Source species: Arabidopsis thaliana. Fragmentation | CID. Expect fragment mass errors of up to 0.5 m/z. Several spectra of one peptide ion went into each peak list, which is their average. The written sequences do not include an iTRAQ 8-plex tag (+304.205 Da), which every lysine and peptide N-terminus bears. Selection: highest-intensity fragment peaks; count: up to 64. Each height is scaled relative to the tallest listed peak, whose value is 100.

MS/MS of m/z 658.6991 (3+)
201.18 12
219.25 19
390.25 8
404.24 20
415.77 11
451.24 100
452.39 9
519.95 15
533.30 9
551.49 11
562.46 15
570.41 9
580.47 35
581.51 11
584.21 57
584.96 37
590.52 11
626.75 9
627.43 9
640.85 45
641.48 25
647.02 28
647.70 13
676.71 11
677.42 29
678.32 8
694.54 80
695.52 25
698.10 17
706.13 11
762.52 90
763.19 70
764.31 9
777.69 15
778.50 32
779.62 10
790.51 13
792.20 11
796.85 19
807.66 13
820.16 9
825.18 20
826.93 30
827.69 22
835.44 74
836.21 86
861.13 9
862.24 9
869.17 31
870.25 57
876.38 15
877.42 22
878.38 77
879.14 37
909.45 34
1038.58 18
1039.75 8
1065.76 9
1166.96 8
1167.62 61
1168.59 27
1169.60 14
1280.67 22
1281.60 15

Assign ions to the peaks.
404.24 (b1), 451.24 (y1), 452.39 (y1 isotope), 519.95 (b6^2+), 533.30 (y6^2+ or b2-18), 551.49 (b2), 562.46 (y2-18), 580.47 (y2), 581.51 (y2 isotope), 584.21 (b7^2+), 640.85 (b8^2+), 677.42 (y3-17), 678.32 (y3-17 isotope), 694.54 (y3), 695.52 (y3 isotope), 698.10 (b9^2+), 762.52 (b10^2+), 778.50 (b4), 779.62 (b4 isotope), 790.51 (y4-17), 807.66 (y4), 909.45 (b5), 1038.58 (b6), 1039.75 (b6 isotope), 1065.76 (y6), 1167.62 (b7), 1168.59 (b7 isotope), 1280.67 (b8), 1281.60 (b8 isotope)

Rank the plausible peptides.
VFNIMEELNEK
How sure: almost certain, 99%

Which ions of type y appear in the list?
y1, y2, y3, y4 and y6.

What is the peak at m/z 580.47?
Assignment for m/z 580.47: y2, i.e. the last 2 residues (EK), charge 1+.